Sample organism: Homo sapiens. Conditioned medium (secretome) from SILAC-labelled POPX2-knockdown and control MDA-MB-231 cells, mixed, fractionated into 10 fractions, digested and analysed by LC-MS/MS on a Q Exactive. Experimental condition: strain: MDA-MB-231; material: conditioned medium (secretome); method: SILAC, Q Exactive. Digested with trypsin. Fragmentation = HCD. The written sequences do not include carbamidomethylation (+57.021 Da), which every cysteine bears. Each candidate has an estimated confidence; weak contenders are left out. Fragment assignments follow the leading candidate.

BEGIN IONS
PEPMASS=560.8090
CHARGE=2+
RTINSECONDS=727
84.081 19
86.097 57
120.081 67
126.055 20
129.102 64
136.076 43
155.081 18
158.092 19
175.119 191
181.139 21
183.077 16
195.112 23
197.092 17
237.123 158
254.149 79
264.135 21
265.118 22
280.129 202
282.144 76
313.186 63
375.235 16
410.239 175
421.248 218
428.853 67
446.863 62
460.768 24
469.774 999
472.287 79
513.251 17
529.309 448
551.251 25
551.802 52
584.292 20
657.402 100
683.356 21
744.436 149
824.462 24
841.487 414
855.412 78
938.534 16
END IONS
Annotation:
m/z 84.081: imm K-NH3
m/z 155.081: a2
m/z 158.092: y1-NH3
m/z 175.119: y1
m/z 183.077: b2
m/z 195.112: int. PP
m/z 264.135: int. PPS-H2O
m/z 280.129: b3
m/z 282.144: int. PPS
m/z 313.186: int. PSK
m/z 375.235: y3
m/z 410.239: int. PPSK
m/z 421.248: y8(2+)
m/z 460.768: y9-H2O(2+)
m/z 469.774: y9(2+)
m/z 472.287: y4
m/z 529.309: y5
m/z 551.802: precursor-H2O(2+)
m/z 657.402: y6
m/z 744.436: y7
m/z 824.462: y8-NH3
m/z 841.487: y8
m/z 938.534: y9
Matches: {"[-17.0265]-QAPPSKGPTVR": "99%"}
Elemental formula: C49H81N15O15
Matched intensity: 80%
Backbone bonds with an ion: 8 of 10
Protein: Interleukin-6 receptor subunit beta (IL6ST, P40189)
Residues the ladder does not order: Q1-A2, T9-V10